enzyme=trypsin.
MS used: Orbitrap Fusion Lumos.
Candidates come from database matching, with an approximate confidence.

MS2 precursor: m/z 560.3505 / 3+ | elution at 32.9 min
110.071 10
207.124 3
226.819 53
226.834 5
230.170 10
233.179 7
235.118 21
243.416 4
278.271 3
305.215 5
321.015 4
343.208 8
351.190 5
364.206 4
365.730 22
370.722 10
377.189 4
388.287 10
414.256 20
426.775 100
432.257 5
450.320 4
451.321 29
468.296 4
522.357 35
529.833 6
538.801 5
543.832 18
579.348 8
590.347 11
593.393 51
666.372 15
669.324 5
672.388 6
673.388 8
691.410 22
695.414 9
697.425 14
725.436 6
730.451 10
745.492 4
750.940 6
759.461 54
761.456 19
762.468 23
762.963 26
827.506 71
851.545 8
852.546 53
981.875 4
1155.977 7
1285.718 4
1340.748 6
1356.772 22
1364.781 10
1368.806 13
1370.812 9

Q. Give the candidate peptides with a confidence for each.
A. (+304.21)-K(+304.21)DPHAAK(+304.21) (confidence 99%)

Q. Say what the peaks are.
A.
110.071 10 immonium H
207.124 3 int(PH-CO)
226.819 53 unknown
226.834 5 unknown
230.170 10 unknown
233.179 7 unknown
235.118 21 int(PH)
243.416 4 unknown
278.271 3 unknown
305.215 5 cleaved tag
321.015 4 unknown
343.208 8 unknown
351.190 5 unknown
364.206 4 unknown
365.730 22 y4++
370.722 10 unknown
377.189 4 unknown
388.287 10 unknown
414.256 20 y5++
426.775 100 b2++
432.257 5 unknown
450.320 4 unknown
451.321 29 y1
468.296 4 unknown
522.357 35 y2
529.833 6 unknown
538.801 5 unknown
543.832 18 b4++
579.348 8 b5++
590.347 11 unknown
593.393 51 y3
666.372 15 unknown
669.324 5 unknown
672.388 6 unknown
673.388 8 unknown
691.410 22 unknown
695.414 9 unknown
697.425 14 unknown
725.436 6 unknown
730.451 10 y4
745.492 4 unknown
750.940 6 unknown
759.461 54 unknown
761.456 19 unknown
762.468 23 unknown
762.963 26 unknown
827.506 71 y5
851.545 8 unknown
852.546 53 b2
981.875 4 unknown
1155.977 7 unknown
1285.718 4 unknown
1340.748 6 unknown
1356.772 22 unknown
1364.781 10 unknown
1368.806 13 unknown
1370.812 9 unknown

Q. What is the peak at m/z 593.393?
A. The peak at m/z 593.393 is assigned to y3, which represents the last 3 residues (AAK), charge 1+.

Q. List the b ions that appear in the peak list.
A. b2, b4 and b5.